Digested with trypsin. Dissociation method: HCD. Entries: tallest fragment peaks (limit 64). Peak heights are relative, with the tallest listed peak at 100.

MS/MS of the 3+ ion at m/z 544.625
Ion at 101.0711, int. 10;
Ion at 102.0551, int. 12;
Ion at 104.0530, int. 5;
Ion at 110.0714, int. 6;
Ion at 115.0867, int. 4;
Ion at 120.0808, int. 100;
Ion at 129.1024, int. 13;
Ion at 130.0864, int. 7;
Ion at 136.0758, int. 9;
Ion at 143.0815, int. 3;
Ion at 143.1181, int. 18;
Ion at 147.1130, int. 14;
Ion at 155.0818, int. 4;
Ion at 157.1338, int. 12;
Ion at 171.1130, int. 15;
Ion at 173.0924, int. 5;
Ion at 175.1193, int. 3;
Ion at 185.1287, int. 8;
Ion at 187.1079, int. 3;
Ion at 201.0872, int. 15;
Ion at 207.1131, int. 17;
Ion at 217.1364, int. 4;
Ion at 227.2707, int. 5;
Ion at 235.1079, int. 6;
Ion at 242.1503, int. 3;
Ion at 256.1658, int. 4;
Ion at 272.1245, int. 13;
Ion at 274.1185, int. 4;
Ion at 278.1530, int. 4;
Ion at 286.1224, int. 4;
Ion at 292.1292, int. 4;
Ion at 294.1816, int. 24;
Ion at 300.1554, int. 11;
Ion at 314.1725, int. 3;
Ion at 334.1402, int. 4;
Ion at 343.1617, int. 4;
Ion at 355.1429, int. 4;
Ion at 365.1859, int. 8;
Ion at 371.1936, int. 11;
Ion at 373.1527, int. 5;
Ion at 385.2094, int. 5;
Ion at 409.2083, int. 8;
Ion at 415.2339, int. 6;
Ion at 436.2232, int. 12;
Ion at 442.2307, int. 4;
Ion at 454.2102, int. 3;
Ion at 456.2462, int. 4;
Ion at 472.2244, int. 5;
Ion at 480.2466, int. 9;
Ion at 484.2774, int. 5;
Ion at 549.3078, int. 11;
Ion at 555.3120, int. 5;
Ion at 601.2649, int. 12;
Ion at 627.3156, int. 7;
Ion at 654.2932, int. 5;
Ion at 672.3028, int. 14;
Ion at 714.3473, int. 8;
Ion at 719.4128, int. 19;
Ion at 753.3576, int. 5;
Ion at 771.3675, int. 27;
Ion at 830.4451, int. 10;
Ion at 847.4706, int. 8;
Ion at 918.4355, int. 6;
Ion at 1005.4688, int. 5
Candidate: PGMSVEAIQGIIASMK (prob. 0.99)
PTMs: none
Chemical formula: C70H122N18O22S2
Matched intensity: 35%
Cleavages seen: 13 of 15
Peaks accounted for: 147.11 (y1+) | 278.15 (y2+) | 365.19 (y3+) | 436.22 (y4+) | 549.31 (y5+) | 719.41 (y7+) | 847.47 (y8+) | 155.08 (b2+) | 286.12 (b3+) | 373.15 (b4+) | 472.22 (b5+) | 601.26 (b6+) | 672.30 (b7+) | 129.10 (y1-H2O+) | 130.09 (y1-NH3+) | 830.45 (y8-NH3+) | 415.23 (y8-H2O++) | 355.14 (b4-H2O+) | 454.21 (b5-H2O+) | 654.29 (b7-H2O+) | 300.16 (int(VEA)) | 314.17 (int(EAI)) | 442.23 (int(EAIQ)) | 101.07 (imm. Q) | 102.06 (imm. E) | 104.05 (imm. M)